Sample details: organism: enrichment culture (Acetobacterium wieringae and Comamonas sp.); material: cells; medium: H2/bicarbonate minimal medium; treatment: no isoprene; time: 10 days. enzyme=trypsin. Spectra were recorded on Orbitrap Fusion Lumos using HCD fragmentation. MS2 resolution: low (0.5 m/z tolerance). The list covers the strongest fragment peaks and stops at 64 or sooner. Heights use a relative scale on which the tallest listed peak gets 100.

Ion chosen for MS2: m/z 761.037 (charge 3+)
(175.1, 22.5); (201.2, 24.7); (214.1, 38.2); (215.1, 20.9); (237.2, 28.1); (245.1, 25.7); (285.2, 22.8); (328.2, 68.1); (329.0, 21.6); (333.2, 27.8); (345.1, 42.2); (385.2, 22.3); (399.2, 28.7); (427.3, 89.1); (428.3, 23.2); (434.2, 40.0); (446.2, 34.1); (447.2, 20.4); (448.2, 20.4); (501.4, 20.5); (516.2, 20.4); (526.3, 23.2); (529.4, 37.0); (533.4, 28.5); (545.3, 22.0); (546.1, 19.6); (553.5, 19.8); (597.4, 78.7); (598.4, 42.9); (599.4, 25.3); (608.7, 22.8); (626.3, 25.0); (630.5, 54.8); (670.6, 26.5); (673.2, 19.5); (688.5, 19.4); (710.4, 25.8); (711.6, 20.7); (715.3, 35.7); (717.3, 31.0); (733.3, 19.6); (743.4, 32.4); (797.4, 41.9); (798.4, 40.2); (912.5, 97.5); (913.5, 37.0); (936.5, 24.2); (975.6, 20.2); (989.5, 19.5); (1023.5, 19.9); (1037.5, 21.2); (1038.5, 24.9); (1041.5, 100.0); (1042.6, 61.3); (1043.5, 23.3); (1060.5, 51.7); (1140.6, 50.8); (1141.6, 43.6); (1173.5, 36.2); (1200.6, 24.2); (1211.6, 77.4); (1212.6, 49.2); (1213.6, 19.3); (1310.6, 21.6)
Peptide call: [Carbamyl]-VANVVTNDDVAVEDSLYTTGR
Confidence: highly likely, 85%
Chemical formula: C95H153N27O38
Share of listed intensity explained: 45%
Bonds covered: 15 of 20
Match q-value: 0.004
Residues the ladder does not order: V1-A2, T6-D9, T19-G20
Annotation: [(175.1, "y1"), (333.2, "y3"), (434.2, "y4"), (597.4, "y5"), (710.4, "y6"), (797.4, "y7"), (912.5, "y8"), (1041.5, "y9"), (1140.6, "y10"), (1211.6, "y11"), (1310.6, "y12"), (214.1, "b2"), (328.2, "b3"), (427.3, "b4"), (526.3, "b5"), (1023.5, "y9-H2O"), (428.3, "b4 13C"), (913.5, "y8 13C"), (1042.6, "y9 13C"), (1212.6, "y11 13C")]